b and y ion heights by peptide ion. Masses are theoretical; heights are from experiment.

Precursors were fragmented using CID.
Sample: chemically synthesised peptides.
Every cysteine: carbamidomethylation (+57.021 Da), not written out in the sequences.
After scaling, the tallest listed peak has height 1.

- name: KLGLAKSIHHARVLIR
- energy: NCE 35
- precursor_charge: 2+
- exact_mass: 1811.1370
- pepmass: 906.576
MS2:
288.203 : 0.04 (y2)
299.208 : 0.03 (b3)
401.287 : 0.07 (y3)
406.274 : 0.01 (b8²⁺)
412.292 : 0.06 (b4)
483.329 : 0.31 (b5)
500.355 : 0.17 (y4)
501.309 : 0.07 (y8²⁺)
543.333 : 0.01 (b10²⁺)
557.851 : 0.08 (y9²⁺)
578.851 : 0.02 (b11²⁺)
601.367 : 0.03 (y10²⁺)
611.424 : 0.24 (b6)
656.457 : 0.12 (y5)
656.902 : 0.12 (b12²⁺)
665.415 : 0.08 (y11²⁺)
698.456 : 0.19 (b7)
700.933 : 0.07 (y12²⁺)
706.436 : 0.09 (b13²⁺)
727.494 : 0.15 (y6)
757.476 : 0.15 (y13²⁺)
762.978 : 0.31 (b14²⁺)
785.986 : 0.32 (y14²⁺)
811.540 : 0.38 (b8)
819.520 : 1.00 (b15²⁺)
842.528 : 0.82 (y15²⁺)
864.553 : 0.25 (y7)
948.599 : 0.30 (b9)
1001.612 : 0.23 (y8)
1085.658 : 0.31 (b10)
1114.696 : 0.11 (y9)
1156.695 : 0.15 (b11)
1201.728 : 0.18 (y10)
1312.796 : 0.33 (b12)
1329.823 : 0.06 (y11)
1400.860 : 0.02 (y12)
1411.865 : 0.05 (b13)
1524.948 : 0.07 (b14)
1570.965 : 0.01 (y14)
1638.033 : 0.73 (b15)

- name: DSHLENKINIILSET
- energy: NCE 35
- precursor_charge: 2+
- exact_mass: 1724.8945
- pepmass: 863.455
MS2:
249.108 : 0.01 (y2)
336.140 : 0.03 (y3)
340.125 : 0.04 (b3)
449.224 : 0.07 (y4)
453.209 : 0.04 (b4)
469.241 : 0.01 (b8²⁺)
515.811 : 0.01 (y9²⁺)
526.262 : 0.03 (b9²⁺)
562.308 : 0.13 (y5)
572.832 : 0.01 (y10²⁺)
582.252 : 0.17 (b5)
582.804 : 0.17 (b10²⁺)
637.354 : 0.02 (y11²⁺)
639.346 : 0.39 (b11²⁺)
675.392 : 0.03 (y6)
693.896 : 0.03 (y12²⁺)
695.888 : 0.42 (b12²⁺)
696.295 : 0.44 (b6)
739.404 : 0.41 (b13²⁺)
762.425 : 0.15 (y13²⁺)
789.435 : 0.10 (y7)
803.925 : 1.00 (b14²⁺)
805.941 : 0.25 (y14²⁺)
824.390 : 0.08 (b7)
902.519 : 0.01 (y8)
937.474 : 0.12 (b8)
1030.614 : 0.03 (y9)
1051.517 : 0.08 (b9)
1144.657 : 0.05 (y10)
1164.601 : 0.37 (b10)
1273.700 : 0.07 (y11)
1277.685 : 0.33 (b11)
1386.784 : 0.03 (y12)
1390.769 : 0.11 (b12)
1477.801 : 0.02 (b13)
1606.844 : 0.01 (b14)

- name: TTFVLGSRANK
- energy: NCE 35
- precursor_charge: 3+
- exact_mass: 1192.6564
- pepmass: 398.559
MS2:
131.081 : 0.01 (y2²⁺)
147.113 : 0.01 (y1)
203.103 : 0.15 (b2)
261.156 : 0.01 (y2)
288.167 : 0.01 (y5²⁺)
316.677 : 0.02 (y6²⁺)
332.193 : 0.03 (y3)
350.171 : 0.01 (b3)
373.219 : 0.04 (y7²⁺)
422.754 : 0.12 (y8²⁺)
431.743 : 0.01 (b8²⁺)
449.239 : 0.01 (b4)
496.288 : 1.00 (y9²⁺)
524.283 : 0.01 (b10²⁺)
546.812 : 0.04 (y10²⁺)
562.324 : 0.01 (b5)
575.326 : 0.01 (y5)
619.345 : 0.01 (b6)
632.347 : 0.01 (y6)
706.377 : 0.01 (b7)
745.432 : 0.01 (y7)
844.500 : 0.01 (y8)
862.478 : 0.01 (b8)
933.515 : 0.01 (b9)

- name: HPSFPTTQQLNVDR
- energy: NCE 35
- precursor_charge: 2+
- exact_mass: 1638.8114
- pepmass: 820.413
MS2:
235.119 : 0.22 (b2)
290.146 : 0.01 (y2)
322.151 : 0.01 (b3)
389.214 : 0.02 (y3)
448.717 : 0.01 (b8²⁺)
469.219 : 0.03 (b4)
487.257 : 0.01 (y8²⁺)
503.257 : 0.04 (y4)
566.272 : 0.01 (b5)
569.288 : 0.02 (b10²⁺)
586.307 : 0.06 (y10²⁺)
616.341 : 0.03 (y5)
626.309 : 0.01 (b11²⁺)
659.841 : 0.08 (y11²⁺)
667.320 : 0.01 (b6)
675.844 : 0.01 (b12²⁺)
703.357 : 0.02 (y12²⁺)
733.357 : 0.01 (b13²⁺)
744.400 : 0.04 (y6)
751.884 : 0.99 (y13²⁺)
768.367 : 0.01 (b7)
872.458 : 0.02 (y7)
896.426 : 0.03 (b8)
973.506 : 0.02 (y8)
1024.485 : 0.01 (b9)
1074.554 : 0.01 (y9)
1137.569 : 0.01 (b10)
1171.607 : 0.30 (y10)
1251.612 : 0.01 (b11)
1318.675 : 0.30 (y11)
1350.680 : 0.01 (b12)
1405.707 : 1.00 (y12)
1465.707 : 0.05 (b13)
1502.760 : 0.02 (y13)

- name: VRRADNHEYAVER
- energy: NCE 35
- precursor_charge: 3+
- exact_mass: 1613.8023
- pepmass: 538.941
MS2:
175.119 : 0.13 (y1)
202.119 : 0.01 (y3²⁺)
206.643 : 0.04 (b3²⁺)
237.637 : 0.01 (y4²⁺)
242.161 : 0.02 (b4²⁺)
256.177 : 0.01 (b2)
299.675 : 1.00 (b5²⁺)
304.162 : 0.02 (y2)
319.169 : 0.01 (y5²⁺)
356.696 : 0.13 (b6²⁺)
403.230 : 0.16 (y3)
412.278 : 0.04 (b3)
425.226 : 0.16 (b7²⁺)
452.220 : 0.06 (y7²⁺)
474.267 : 0.10 (y4)
483.315 : 0.05 (b4)
489.747 : 0.15 (b8²⁺)
509.241 : 0.15 (y8²⁺)
566.755 : 0.01 (y9²⁺)
571.279 : 0.06 (b9²⁺)
598.342 : 0.15 (b5)
602.273 : 0.03 (y10²⁺)
606.797 : 0.19 (b10²⁺)
637.330 : 0.39 (y5)
656.331 : 0.17 (b11²⁺)
680.324 : 0.07 (y11²⁺)
712.385 : 0.12 (b6)
720.853 : 0.71 (b12²⁺)
766.373 : 0.14 (y6)
849.444 : 0.01 (b7)
903.432 : 0.09 (y7)
1017.475 : 0.35 (y8)
1203.539 : 0.01 (y10)
1212.587 : 0.01 (b10)

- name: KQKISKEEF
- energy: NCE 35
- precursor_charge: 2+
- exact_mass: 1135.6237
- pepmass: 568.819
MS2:
166.086 : 0.04 (y1)
257.161 : 0.09 (b2)
295.129 : 0.02 (y2)
320.153 : 0.02 (y5²⁺)
385.256 : 0.06 (b3)
421.758 : 0.08 (b7²⁺)
486.280 : 1.00 (b8²⁺)
498.340 : 0.11 (b4)
504.772 : 0.32 (y8²⁺)
552.266 : 0.58 (y4)
585.372 : 0.05 (b5)
639.298 : 0.42 (y5)
713.467 : 0.16 (b6)
752.383 : 0.33 (y6)
842.509 : 0.12 (b7)
880.477 : 0.31 (y7)
971.552 : 0.06 (b8)
1008.536 : 0.21 (y8)

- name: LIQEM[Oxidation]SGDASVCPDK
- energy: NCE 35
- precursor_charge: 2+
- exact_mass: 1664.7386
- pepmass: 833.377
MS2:
262.140 : 0.03 (y2)
355.234 : 0.09 (b3)
359.193 : 0.50 (y3)
446.197 : 0.01 (y8²⁺)
484.277 : 0.07 (b4)
518.224 : 0.03 (y10²⁺)
519.223 : 1.00 (y4)
591.742 : 0.01 (y11²⁺)
618.292 : 0.17 (y5)
631.312 : 0.13 (b5)
656.263 : 0.02 (y12²⁺)
705.324 : 0.49 (y6)
718.344 : 0.14 (b6)
720.292 : 0.88 (y13²⁺)
775.365 : 0.05 (b7)
776.361 : 0.36 (y7)
890.392 : 0.15 (b8)
891.388 : 0.15 (y8)
948.409 : 0.37 (y9)
961.430 : 0.22 (b9)
1035.441 : 0.51 (y10)
1048.462 : 0.09 (b10)
1147.530 : 0.36 (b11)
1182.477 : 0.29 (y11)
1307.561 : 0.44 (b12)
1311.519 : 0.35 (y12)
1404.613 : 0.01 (b13)
1439.578 : 0.09 (y13)
1519.640 : 0.05 (b14)

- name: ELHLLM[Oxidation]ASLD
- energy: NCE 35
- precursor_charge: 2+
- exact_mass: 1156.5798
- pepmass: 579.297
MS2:
243.134 : 0.01 (b2)
247.129 : 0.19 (y2)
303.684 : 0.01 (b5²⁺)
334.161 : 0.06 (y3)
377.202 : 0.01 (b6²⁺)
380.193 : 0.02 (b3)
405.198 : 0.09 (y4)
412.720 : 0.03 (b7²⁺)
456.236 : 0.29 (b8²⁺)
493.277 : 0.03 (b4)
512.778 : 1.00 (b9²⁺)
552.233 : 0.12 (y5)
606.361 : 0.10 (b5)
665.317 : 0.02 (y6)
753.396 : 0.19 (b6)
778.401 : 0.02 (y7)
824.433 : 0.20 (b7)
911.466 : 0.53 (b8)
915.460 : 0.01 (y8)
1024.550 : 0.03 (b9)
1028.544 : 0.01 (y9)

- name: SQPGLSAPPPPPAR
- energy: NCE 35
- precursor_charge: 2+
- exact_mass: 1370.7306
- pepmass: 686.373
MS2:
216.098 : 0.01 (b2)
246.156 : 0.01 (y2)
313.151 : 0.01 (b3)
343.209 : 0.01 (y3)
366.214 : 0.01 (y7²⁺)
370.172 : 0.01 (b4)
440.262 : 0.01 (y4)
445.248 : 0.01 (y9²⁺)
483.256 : 0.05 (b5)
530.301 : 0.01 (y11²⁺)
537.314 : 0.01 (y5)
570.288 : 0.04 (b6)
578.827 : 1.00 (y12²⁺)
634.367 : 0.03 (y6)
641.325 : 0.35 (b7)
731.420 : 0.71 (y7)
738.378 : 0.01 (b8)
802.457 : 0.07 (y8)
835.431 : 0.01 (b9)
889.489 : 0.11 (y9)
932.484 : 0.01 (b10)
1002.573 : 0.01 (y10)
1029.536 : 0.01 (b11)
1059.595 : 0.01 (y11)
1156.647 : 0.08 (y12)
1197.626 : 0.01 (b13)

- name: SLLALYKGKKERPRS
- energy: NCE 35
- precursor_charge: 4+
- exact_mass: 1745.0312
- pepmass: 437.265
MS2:
201.123 : 0.04 (b2)
258.152 : 0.01 (y6³⁺)
258.156 : 0.01 (y4²⁺)
300.851 : 0.01 (y7³⁺)
314.207 : 0.01 (b3)
319.858 : 0.01 (y8³⁺)
322.677 : 0.01 (y5²⁺)
359.204 : 0.01 (y3)
362.556 : 0.01 (y9³⁺)
368.238 : 0.01 (b10³⁺)
385.245 : 0.01 (b4)
386.725 : 0.01 (y6²⁺)
395.247 : 0.01 (b7²⁺)
411.252 : 0.01 (b11³⁺)
416.911 : 0.01 (y10³⁺)
423.758 : 0.01 (b8²⁺)
454.605 : 0.04 (y11³⁺)
478.284 : 0.17 (y12³⁺)
487.805 : 0.01 (b9²⁺)
495.636 : 0.01 (b13³⁺)
498.329 : 0.01 (b5)
515.305 : 0.01 (y4)
515.979 : 1.00 (y13³⁺)
543.331 : 0.01 (y9²⁺)
547.670 : 0.01 (b14³⁺)
551.853 : 0.01 (b10²⁺)
553.674 : 0.03 (y14³⁺)
616.374 : 0.01 (b11²⁺)
624.862 : 0.01 (y10²⁺)
644.347 : 0.01 (y5)
661.392 : 0.01 (b6)
681.404 : 0.01 (y11²⁺)
716.923 : 0.01 (y12²⁺)
742.951 : 0.01 (b13²⁺)
772.442 : 0.01 (y6)
773.465 : 0.01 (y13²⁺)
789.487 : 0.01 (b7)
846.508 : 0.01 (b8)
900.537 : 0.01 (y7)
974.603 : 0.01 (b9)

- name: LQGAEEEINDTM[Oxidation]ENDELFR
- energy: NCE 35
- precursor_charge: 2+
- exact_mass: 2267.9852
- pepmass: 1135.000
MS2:
322.187 : 0.01 (y2)
370.208 : 0.02 (b4)
435.271 : 0.12 (y3)
499.251 : 0.05 (b5)
564.314 : 0.24 (y4)
628.294 : 0.07 (b6)
643.272 : 0.01 (y10²⁺)
679.341 : 0.21 (y5)
700.293 : 0.01 (y11²⁺)
756.835 : 0.01 (y12²⁺)
757.336 : 0.13 (b7)
793.384 : 0.28 (y6)
821.357 : 0.04 (y13²⁺)
870.420 : 0.29 (b8)
885.878 : 0.03 (y14²⁺)
922.427 : 0.39 (y7)
950.399 : 0.03 (y15²⁺)
984.463 : 0.16 (b9)
1014.429 : 0.22 (y17²⁺)
1069.462 : 0.30 (y8)
1099.490 : 0.33 (b10)
1170.510 : 0.48 (y9)
1200.538 : 0.08 (b11)
1285.536 : 0.46 (y10)
1347.573 : 0.06 (b12)
1399.579 : 1.00 (y11)
1476.616 : 0.06 (b13)
1512.663 : 0.37 (y12)
1590.659 : 0.05 (b14)
1641.706 : 0.19 (y13)
1705.686 : 0.07 (b15)
1770.749 : 0.15 (y14)
1834.728 : 0.03 (b16)
1899.791 : 0.06 (y15)
1947.812 : 0.03 (b17)

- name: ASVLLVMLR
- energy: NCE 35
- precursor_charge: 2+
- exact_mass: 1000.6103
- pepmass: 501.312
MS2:
159.076 : 0.02 (b2)
175.119 : 0.10 (y1)
258.145 : 0.13 (b3)
288.203 : 0.37 (y2)
316.202 : 0.01 (y5²⁺)
371.229 : 0.32 (b4)
419.243 : 0.57 (y3)
422.278 : 0.20 (y7²⁺)
484.313 : 0.70 (b5)
518.312 : 1.00 (y4)
583.381 : 0.37 (b6)
631.396 : 0.66 (y5)
714.422 : 0.24 (b7)
744.480 : 0.40 (y6)
827.506 : 0.13 (b8)
843.548 : 0.10 (y7)
930.581 : 0.01 (y8)